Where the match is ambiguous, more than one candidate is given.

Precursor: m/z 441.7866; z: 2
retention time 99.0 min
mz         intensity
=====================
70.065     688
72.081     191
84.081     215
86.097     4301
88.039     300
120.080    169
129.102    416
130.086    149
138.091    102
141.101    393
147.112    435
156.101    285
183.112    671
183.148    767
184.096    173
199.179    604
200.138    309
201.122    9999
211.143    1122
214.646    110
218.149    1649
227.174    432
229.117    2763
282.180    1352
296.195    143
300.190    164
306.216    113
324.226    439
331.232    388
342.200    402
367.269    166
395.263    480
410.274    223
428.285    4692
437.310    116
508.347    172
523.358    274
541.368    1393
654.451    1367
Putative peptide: DLLLPLAK
Match confidence: firm, 99%
Lower-ranked matches: -
Mods: none; Chemical formula: C42H75N9O11; Precursor error: +0.0 ppm; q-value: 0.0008; Precursor neutral mass: 881.559 Da
Peak identities:
147.112 y1 +K
218.149 y2 +A
331.232 y3 +L
428.285 y4 +P
214.646 y4^2+
541.368 y5 +L
654.451 y6 +L
229.117 b2 +DL
342.200 b3 +L
129.102 y1-H2O
130.086 y1-NH3
200.138 y2-H2O
410.274 y4-H2O
88.039 a1
201.122 a2
183.148 int(LP-CO)
199.179 int(LL-CO)
211.143 int(LP)
227.174 int(LL)
282.180 int(PLA)
324.226 int(LLP)
395.263 int(LPLA)
437.310 int(LLLP)
70.065 imm. P
84.081 imm. K-NH3
86.097 imm. L/I

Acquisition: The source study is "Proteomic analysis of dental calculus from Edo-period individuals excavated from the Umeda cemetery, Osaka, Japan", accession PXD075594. Experimental condition: organism: Homo sapiens; material: dental calculus (archaeological). Proteolysis: trypsin. Fragmentation by HCD; spectra measured on Q Exactive Plus.